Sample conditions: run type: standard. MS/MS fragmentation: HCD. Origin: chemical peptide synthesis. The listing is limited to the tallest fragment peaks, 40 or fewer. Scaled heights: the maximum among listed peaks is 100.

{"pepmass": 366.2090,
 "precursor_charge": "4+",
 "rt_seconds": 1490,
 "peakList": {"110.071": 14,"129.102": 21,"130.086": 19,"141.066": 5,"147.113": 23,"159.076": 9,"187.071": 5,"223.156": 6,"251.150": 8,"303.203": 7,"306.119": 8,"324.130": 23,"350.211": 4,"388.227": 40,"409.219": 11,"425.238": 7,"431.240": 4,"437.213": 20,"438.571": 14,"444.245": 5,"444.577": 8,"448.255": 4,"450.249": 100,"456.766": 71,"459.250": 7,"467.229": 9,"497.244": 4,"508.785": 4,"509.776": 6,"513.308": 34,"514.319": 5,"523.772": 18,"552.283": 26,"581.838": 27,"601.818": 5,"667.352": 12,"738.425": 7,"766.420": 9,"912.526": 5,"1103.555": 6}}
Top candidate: IGEHLPRENLGVK
P(correct): 0.99
Modifications: none; Explained intensity: 80%; Neutral mass: 1460.807 Da; Stretches of unproven order: P6-N9, G11-V12
Labelled peaks:
m/z 450.249: y12(3+)
m/z 456.766: y8(2+)
m/z 388.227: y10(3+)
m/z 513.308: y9(2+)
m/z 581.838: y10(2+)
m/z 324.130: int(GEH)
m/z 147.113: y1
m/z 129.102: y1-H2O
m/z 437.213: b4
m/z 130.086: y1-NH3
m/z 523.772: b9(2+)
m/z 110.071: Imm-H
m/z 667.352: int(PRENLG)
m/z 409.219: a4
m/z 159.076: int(GE-CO)
m/z 251.150: int(HL)
m/z 306.119: int(GEH-H2O)
m/z 303.203: y3
m/z 223.156: int(HL-CO)
m/z 912.526: y8
m/z 187.071: int(GE)
m/z 448.255: y8-NH3(2+)
m/z 431.240: y11(3+)
m/z 497.244: int(PREN)